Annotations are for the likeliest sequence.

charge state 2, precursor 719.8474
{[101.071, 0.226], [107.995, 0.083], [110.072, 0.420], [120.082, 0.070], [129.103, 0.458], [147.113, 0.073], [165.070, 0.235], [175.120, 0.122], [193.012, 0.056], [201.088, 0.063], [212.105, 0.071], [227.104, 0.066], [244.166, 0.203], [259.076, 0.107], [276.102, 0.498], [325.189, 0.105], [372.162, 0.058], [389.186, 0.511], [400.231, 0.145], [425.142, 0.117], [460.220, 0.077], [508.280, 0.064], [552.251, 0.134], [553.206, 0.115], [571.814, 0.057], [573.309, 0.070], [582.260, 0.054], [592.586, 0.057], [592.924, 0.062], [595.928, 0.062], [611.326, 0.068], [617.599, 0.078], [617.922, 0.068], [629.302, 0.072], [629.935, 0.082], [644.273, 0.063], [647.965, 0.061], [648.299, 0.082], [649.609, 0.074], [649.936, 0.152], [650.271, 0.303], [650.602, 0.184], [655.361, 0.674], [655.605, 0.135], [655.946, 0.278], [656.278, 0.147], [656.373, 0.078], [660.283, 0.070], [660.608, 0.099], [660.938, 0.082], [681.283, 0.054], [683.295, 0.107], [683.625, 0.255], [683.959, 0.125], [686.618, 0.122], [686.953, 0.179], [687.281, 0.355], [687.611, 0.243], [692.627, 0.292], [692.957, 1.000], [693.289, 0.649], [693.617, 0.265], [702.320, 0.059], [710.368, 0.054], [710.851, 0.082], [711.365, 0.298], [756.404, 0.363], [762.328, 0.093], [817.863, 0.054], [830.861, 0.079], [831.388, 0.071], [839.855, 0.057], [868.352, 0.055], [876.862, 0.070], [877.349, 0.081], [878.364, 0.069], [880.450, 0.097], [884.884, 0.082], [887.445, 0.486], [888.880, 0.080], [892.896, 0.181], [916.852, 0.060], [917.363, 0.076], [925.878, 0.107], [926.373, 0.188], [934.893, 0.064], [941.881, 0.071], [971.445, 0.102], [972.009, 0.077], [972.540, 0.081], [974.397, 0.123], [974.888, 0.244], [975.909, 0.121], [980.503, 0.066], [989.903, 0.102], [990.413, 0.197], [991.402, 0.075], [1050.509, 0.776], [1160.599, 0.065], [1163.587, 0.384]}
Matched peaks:
175.120	y1 +R
400.231	y3 +PQ
655.361	y6 +PGT
756.404	y7 +T
887.445	y8 +M
1050.509	y9 +Y
1163.587	y10 +L
276.102	b2 +M[Oxidation]Q
389.186	b3 +L
552.251	b4 +Y
683.295	b5 +M
212.105	b2-CH4SO
259.076	b2-NH3
325.189	b3-CH4SO
372.162	b3-NH3
710.851	precursor-H2O++
101.071	imm Q
Match: M[Oxidation]QLYMTPGTPQR
Reliability: 99%
Theoretical neutral mass: 1437.6745 Da
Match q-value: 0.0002
Neutral mass: 1437.680 Da

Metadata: The sample material stems from Desulfofundulus sp. TPOSR. Sample details: strain: TPOSR (DSM 110707); genome: GCF_011393055.1; material: cells; treatment: lactate (20 mM) as electron donor; time: mid-exponential phase. Enzyme used for proteolysis: trypsin. These are HCD spectra acquired on Orbitrap Exploris 480.